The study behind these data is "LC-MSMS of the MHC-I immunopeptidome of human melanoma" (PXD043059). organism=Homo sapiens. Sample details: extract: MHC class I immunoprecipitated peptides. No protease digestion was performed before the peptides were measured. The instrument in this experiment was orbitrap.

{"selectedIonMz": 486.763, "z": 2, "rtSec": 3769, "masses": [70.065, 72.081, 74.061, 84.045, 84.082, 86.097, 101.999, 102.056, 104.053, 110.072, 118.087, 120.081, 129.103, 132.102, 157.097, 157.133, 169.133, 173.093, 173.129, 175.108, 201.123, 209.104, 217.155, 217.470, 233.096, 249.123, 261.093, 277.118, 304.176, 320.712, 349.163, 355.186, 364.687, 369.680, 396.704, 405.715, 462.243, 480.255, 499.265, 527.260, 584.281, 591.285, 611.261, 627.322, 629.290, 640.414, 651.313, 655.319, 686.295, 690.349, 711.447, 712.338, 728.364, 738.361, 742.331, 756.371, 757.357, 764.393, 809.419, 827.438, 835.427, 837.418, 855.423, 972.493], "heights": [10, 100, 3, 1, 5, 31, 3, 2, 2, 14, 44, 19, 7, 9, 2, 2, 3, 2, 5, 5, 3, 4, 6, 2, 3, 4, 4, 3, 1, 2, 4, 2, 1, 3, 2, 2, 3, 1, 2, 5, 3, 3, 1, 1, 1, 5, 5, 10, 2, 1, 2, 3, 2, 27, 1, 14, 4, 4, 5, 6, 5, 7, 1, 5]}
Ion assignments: 118.087: y1 +V, 217.155: y2 +V, 277.118: b2 +FE, 527.260: b4 +IH, 584.281: b5 +G, 655.319: b6 +A, 756.371: b7 +T, 855.423: b8 +V, 738.361: b7-18, 369.680: b7-18^2+, 837.418: b8-18, 249.123: a2, 499.265: a4, 627.322: a6, 827.438: a8, 173.093: int AT, 173.129: int TV-28, 201.123: int TV, 72.081: imm(V), 74.061: imm(T), 84.045: imm(E-18), 86.097: imm(L/I), 102.056: imm(E), 110.072: imm(H), 120.081: imm(F)
Matches: {"FEIHGATVV": 0.98}
Elemental formula: C45H69N11O13
Calculated monoisotopic mass: 971.5076 Da
Backbone bonds with an ion: 6 of 8
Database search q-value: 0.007
Organism: Homo sapiens
Order taken from the database: F1-E2, I3-H4